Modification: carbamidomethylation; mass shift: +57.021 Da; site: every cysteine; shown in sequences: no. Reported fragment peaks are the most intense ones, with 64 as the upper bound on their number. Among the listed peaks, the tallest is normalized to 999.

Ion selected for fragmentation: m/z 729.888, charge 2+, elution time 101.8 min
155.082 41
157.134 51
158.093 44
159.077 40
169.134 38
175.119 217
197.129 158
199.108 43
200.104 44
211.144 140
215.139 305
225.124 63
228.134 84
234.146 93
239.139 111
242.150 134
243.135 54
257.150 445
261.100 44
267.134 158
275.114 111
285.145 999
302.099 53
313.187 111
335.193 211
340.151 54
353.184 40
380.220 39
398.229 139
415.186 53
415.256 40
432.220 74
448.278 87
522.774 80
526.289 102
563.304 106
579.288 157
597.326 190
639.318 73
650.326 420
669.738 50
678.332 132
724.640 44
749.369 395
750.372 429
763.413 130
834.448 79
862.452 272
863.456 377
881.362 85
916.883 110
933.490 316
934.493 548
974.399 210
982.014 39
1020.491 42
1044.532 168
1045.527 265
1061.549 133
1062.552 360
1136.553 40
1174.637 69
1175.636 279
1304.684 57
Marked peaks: 285.15 [b(2)]; 257.15 [a(2)]; 749.37 [y(7)]; 933.49 [y(9)]; 215.14 [int. IT]; 862.45 [y(8)]; 335.19 [y(3)]; 597.33 [b(5)]; 1044.53 [y(10)-NH3]; 267.13 [b(2)-H2O]; 197.13 [int. IT-H2O]; 398.23 [b(3)]; 242.15 [int. IQ]; 1061.55 [y(10)]; 678.33 [y(6)]; 313.19 [int. IQA]; 563.30 [y(5)]; 526.29 [b(4)]; 234.15 [y(2)]; 448.28 [y(4)]; 1174.64 [y(11)]; 225.12 [int. EI-H2O]; 243.14 [int. EI]; 415.19 [int. IADD]; 302.10 [int. ADD]; 200.10 [int. QA]; 380.22 [b(3)-H2O]
Proposed peptide: [+42.0106]-LEIQAIADDITSK - high
Elemental formula: C63H107N15O24 | Calculated monoisotopic mass: 1457.7613 Da | Intensity explained: 50% | Backbone bonds with an ion: 10 of 12 | Species: Chlamydomonas reinhardtii

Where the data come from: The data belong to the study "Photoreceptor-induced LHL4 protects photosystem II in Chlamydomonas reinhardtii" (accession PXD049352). The sample comes from Chlamydomonas reinhardtii. For digestion, trypsin was used. Source instrument: Orbitrap Exploris 480.